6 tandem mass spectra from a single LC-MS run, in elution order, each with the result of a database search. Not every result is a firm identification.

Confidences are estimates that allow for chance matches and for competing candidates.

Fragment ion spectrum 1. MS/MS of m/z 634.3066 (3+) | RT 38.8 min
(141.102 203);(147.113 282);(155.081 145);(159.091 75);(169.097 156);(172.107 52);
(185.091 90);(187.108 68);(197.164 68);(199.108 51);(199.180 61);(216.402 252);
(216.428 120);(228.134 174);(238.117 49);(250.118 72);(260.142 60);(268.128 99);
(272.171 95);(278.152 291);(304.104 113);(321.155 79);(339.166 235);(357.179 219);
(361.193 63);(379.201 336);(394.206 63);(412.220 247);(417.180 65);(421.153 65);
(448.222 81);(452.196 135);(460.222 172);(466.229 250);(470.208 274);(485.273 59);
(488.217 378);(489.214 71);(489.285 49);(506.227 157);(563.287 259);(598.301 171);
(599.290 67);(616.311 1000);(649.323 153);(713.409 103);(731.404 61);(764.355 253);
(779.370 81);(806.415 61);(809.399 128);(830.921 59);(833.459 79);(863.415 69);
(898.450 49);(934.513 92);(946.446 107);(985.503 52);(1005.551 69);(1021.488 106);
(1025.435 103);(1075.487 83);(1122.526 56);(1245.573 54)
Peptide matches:
- KGADIMYTGTVDC[+57.0215]WRK (0.99)
PTMs: carbamidomethylation on C13; Calculated monoisotopic mass: 1899.8971 Da; Precursor error: +0.4 ppm; Bond coverage: 9 of 15; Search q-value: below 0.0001
Fragment assignments: b6 = 616.31, y1 = 147.11, y5 = 764.36, GADI internal = 357.18, b9-H2O++ = 460.22, b6-H2O = 598.30, b2-NH3 = 169.10, y4 = 649.32, y7-H2O = 946.45, y8 = 1021.49, b7 = 779.37, immonium W = 159.09, y6 = 863.42, b6-NH3 = 599.29, b5 = 485.27, y9 = 1122.53, y3 = 489.29

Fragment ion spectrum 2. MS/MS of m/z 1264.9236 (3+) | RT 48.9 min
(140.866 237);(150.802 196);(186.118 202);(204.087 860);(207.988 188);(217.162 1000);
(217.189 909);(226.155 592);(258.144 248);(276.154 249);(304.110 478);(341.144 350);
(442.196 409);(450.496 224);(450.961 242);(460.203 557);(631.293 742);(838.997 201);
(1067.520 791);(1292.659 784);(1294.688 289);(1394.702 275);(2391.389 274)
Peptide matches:
- ETQTPVMAQPKEDEEEEDDVVTPKPPIEPEEEK (0.60)
Fragment assignments: y9 = 1067.52, y11 = 1292.66, y5 = 631.29, PK internal = 226.16, b4 = 460.20, b4-H2O = 442.20, b3-H2O = 341.14, y2 = 276.15, y2-H2O = 258.14

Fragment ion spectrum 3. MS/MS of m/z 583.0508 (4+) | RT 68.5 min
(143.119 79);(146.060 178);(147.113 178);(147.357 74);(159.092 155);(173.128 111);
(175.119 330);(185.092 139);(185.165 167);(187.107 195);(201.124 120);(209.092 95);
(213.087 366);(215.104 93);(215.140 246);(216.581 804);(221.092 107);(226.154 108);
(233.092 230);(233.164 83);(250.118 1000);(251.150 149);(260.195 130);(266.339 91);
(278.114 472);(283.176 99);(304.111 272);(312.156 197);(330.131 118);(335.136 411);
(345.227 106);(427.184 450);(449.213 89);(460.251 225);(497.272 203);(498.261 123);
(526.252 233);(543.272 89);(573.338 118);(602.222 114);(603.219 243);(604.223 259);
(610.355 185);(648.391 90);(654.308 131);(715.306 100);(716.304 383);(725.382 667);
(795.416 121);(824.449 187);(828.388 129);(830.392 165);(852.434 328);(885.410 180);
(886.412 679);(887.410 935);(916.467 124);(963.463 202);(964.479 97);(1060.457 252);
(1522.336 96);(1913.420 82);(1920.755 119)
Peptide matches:
- GPKVDIDVPDVDVQGPDWHLK (0.90)
PTMs: none; Calculated monoisotopic mass: 2328.1750 Da; Precursor error: -0.4 ppm; Bond coverage: 9 of 20; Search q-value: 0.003; From protein: AHNAK nucleoprotein (AHNAK, A0A3Q1NE82)
Fragment assignments: b7 = 725.38, y7 = 852.43, b5 = 497.27, y8-NH3 = 963.46, b8 = 824.45, b6 = 610.36, y1 = 147.11, immonium W = 159.09, y2 = 260.20, y6 = 795.42, b3 = 283.18

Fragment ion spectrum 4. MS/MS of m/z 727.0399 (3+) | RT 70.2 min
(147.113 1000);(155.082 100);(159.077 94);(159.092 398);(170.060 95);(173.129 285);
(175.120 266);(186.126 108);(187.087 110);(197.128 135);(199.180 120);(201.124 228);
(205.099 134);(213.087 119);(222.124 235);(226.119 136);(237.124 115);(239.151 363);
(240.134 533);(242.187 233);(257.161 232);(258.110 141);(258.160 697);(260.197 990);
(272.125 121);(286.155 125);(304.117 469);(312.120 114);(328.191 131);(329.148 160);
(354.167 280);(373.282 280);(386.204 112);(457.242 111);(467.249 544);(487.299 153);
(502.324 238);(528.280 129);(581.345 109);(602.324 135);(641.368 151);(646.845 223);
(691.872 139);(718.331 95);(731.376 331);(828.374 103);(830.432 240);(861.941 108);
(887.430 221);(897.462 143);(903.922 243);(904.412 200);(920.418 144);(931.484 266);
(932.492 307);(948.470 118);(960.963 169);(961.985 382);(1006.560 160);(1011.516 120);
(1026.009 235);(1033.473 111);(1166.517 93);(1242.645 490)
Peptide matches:
- KQEAAIMDYNRDIEEILK (0.99)
PTMs: none; Calculated monoisotopic mass: 2178.0991 Da; Precursor error: -0.5 ppm; Bond coverage: 12 of 17; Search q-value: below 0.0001; From protein: Laminin subunit gamma-1 (LAMC1, F1MD77)
Fragment assignments: y1 = 147.11, y2 = 260.20, b2-NH3 = 240.13, y16++ = 961.99, b2-H2O = 239.15, y3 = 373.28, b15++ = 903.92, y4 = 502.32, y17++ = 1026.01, y2-H2O = 242.19, b2 = 257.16, y10++ = 646.85, b8 = 887.43, QEA internal = 329.15, b6 = 641.37, y15++ = 897.46, b5 = 528.28, EAA internal = 272.13, b3 = 386.20, b4 = 457.24, b9-NH3 = 1033.47, y14++ = 861.94, b12++ = 718.33

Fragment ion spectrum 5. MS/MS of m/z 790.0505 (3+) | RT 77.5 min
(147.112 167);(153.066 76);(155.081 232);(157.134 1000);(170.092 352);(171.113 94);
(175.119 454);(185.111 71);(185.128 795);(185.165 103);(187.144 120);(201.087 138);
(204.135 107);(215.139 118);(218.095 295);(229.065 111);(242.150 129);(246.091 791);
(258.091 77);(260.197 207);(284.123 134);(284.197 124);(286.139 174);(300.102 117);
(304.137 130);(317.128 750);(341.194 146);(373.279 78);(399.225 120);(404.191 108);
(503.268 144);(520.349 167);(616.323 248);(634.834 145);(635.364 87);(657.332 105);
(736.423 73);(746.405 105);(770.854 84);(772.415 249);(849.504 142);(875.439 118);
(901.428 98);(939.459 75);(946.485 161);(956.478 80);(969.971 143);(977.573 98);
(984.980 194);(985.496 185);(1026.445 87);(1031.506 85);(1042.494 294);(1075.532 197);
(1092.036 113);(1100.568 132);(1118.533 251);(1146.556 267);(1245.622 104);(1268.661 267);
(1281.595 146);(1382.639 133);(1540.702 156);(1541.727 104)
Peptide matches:
- NMAIGIDLGTTYSC[+57.0215]VGVFQHGK (0.99)
PTMs: carbamidomethylation on C14; Calculated monoisotopic mass: 2367.1351 Da; Precursor error: -2.3 ppm; Bond coverage: 13 of 21; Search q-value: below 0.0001
Fragment assignments: b2 = 246.09, b3 = 317.13, a2 = 218.10, y10 = 1118.53, y7 = 772.42, y5 = 616.32, GID internal = 286.14, y1 = 147.11, y14 = 1540.70, y3 = 341.19, y11 = 1281.60, y18++ = 969.97, y12 = 1382.64, AIG internal = 242.15, IGI internal = 284.20, IGID internal = 399.23, b3-NH3 = 300.10, b2-NH3 = 229.07, y2 = 204.14, y9 = 1031.51, y14++ = 770.85

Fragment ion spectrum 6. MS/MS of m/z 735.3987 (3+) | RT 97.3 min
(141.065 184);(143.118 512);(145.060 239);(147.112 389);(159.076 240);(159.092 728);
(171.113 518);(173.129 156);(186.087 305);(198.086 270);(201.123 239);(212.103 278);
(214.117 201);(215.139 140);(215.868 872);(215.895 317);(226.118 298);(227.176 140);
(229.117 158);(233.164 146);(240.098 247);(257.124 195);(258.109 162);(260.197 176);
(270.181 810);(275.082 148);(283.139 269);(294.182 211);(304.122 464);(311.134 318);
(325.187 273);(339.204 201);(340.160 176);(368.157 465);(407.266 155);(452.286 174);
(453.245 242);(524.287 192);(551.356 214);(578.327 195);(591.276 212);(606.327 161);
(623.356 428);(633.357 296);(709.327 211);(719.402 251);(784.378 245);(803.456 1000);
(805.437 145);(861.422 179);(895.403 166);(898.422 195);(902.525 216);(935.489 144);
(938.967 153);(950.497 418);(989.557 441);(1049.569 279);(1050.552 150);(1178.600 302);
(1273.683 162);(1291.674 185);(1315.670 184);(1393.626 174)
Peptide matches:
- GIVVSIIC[+57.0215]NMQSVGLNSTALK (0.90)
PTMs: carbamidomethylation on C8; Calculated monoisotopic mass: 2203.1705 Da; Precursor error: +1.7 ppm; Bond coverage: 8 of 20; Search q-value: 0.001; From protein: Serine beta-lactamase-like protein LACTB, mitochondrial (LACTB, P83095)
Fragment assignments: y8 = 803.46, b3 = 270.18, b2 = 171.11, a2 = 143.12, y10 = 989.56, y1 = 147.11, y6 = 633.36, y9 = 902.53, b6-H2O = 551.36, y2 = 260.20

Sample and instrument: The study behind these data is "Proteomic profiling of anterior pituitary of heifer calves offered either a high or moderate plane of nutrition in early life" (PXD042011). The sample comes from Bos taurus. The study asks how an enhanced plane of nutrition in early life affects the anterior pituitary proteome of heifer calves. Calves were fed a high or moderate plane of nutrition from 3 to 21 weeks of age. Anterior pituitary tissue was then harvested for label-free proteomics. Digestion was done with trypsin. Acquired on Q Exactive HF with HCD.